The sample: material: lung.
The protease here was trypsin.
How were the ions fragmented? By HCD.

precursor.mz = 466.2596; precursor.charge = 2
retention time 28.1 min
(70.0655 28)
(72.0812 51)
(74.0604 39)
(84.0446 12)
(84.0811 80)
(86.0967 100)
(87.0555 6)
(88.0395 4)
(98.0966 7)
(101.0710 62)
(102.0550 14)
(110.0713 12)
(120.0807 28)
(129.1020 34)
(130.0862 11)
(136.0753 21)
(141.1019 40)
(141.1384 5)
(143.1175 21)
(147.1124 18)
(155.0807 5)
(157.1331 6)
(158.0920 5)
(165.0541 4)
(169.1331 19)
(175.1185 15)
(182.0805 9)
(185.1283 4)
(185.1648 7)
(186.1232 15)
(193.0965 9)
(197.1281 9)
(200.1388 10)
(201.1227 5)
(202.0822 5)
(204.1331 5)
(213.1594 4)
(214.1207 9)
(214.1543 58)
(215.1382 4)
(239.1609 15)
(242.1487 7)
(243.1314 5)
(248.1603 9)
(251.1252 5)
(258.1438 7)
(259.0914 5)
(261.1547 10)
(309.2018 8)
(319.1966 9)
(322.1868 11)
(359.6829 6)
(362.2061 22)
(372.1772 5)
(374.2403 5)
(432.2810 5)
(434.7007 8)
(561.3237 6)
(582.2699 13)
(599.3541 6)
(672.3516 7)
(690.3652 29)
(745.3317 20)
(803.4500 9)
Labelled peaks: [(147.1124, "y1+"), (248.1603, "y2+"), (319.1966, "y3+"), (432.2810, "y4+"), (561.3237, "y5+"), (690.3652, "y6+"), (803.4500, "y7+"), (242.1487, "b2+"), (129.1020, "y1-H2O+"), (130.0862, "y1-NH3+"), (672.3516, "y6-H2O+"), (101.0710, "a1+"), (214.1543, "a2+"), (372.1772, "internal LEE"), (74.0604, "imm T"), (84.0446, "imm E-H2O"), (84.0811, "imm K-NH3"), (86.0967, "imm L/I"), (102.0550, "imm E")]
Assignment: [+57.0215]-ALEELATK [moderate, 70%]
Observed mass: 930.505 Da